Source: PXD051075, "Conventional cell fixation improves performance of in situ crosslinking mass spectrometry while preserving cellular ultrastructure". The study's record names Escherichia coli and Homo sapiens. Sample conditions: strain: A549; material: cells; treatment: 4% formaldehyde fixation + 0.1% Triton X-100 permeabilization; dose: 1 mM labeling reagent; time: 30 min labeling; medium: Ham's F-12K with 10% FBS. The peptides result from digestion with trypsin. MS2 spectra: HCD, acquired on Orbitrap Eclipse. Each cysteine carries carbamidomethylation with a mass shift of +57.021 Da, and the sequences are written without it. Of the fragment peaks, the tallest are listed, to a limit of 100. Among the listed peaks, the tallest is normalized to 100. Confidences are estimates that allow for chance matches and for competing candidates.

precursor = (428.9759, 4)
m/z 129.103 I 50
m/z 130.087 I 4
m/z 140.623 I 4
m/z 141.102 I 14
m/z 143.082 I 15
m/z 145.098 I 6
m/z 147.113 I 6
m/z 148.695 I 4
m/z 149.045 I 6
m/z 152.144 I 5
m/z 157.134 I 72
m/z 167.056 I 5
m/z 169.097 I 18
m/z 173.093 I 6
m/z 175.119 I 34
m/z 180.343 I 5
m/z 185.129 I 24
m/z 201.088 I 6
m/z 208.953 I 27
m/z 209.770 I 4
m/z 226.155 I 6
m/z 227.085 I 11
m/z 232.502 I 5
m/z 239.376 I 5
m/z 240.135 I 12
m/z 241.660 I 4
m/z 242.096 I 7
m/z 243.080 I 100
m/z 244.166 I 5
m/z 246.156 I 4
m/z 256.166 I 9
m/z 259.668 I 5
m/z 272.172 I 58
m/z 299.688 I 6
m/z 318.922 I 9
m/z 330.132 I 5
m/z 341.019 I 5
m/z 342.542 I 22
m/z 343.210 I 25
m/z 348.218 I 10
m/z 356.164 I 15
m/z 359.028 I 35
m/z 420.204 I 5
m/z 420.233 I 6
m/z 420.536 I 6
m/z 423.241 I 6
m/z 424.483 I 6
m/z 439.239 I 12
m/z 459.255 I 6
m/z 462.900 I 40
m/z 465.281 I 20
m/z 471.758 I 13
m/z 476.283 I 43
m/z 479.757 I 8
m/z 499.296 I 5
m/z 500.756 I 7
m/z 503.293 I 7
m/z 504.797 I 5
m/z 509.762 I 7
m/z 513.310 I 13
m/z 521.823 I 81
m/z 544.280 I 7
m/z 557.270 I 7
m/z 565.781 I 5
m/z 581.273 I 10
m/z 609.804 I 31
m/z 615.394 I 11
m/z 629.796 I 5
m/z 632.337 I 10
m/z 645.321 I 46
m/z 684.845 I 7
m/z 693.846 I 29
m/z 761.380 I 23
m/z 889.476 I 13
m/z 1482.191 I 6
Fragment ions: y1 at 147.113, y4 at 503.293, y5 at 632.337, y6 at 761.380, y7 at 889.476, y8 2+ at 509.762, y10 2+ at 609.804, y11 2+ at 645.321, y12 2+ at 693.846, y12 3+ at 462.900, b2 at 185.129, b3 at 256.166, y1-H2O at 129.103, y1-NH3 at 130.087, y8-H2O 2+ at 500.756, y12-H2O 2+ at 684.845, a2 at 157.134, internal AAP at 240.135, internal AEE at 330.132
Best hit: ALAAPAAEEKEEAREK [99%]
Intensity explained: 34% | From protein: Large neutral amino acids transporter small subunit 1 (SLC7A5, Q01650) | Protein positions: 10-25 | Taxon: Homo sapiens | Precursor neutral mass: 1711.874 Da | Order not fixed by the main ion series: A1-L2, A7-E8, A13-E15